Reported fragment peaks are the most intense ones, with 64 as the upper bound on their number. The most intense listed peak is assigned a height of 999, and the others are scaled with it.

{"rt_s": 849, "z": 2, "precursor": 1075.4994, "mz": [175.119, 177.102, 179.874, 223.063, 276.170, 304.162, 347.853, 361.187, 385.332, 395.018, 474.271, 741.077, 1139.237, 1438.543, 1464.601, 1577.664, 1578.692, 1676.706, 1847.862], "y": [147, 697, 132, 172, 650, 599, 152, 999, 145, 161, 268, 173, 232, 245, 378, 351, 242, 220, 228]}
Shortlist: {"(cam)-FVGLVIDEDNQDDLTDER": 0.35}
Assigned peaks: 361.187 b3, 177.102 a1, 276.170 a2, 304.162 b2, 1464.601 y12, 1577.664 y13, 474.271 b4, 1676.706 y14, 175.119 y1

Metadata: Conditions of this sample: organism: Helicobacter pylori. The enzyme used for digestion was trypsin.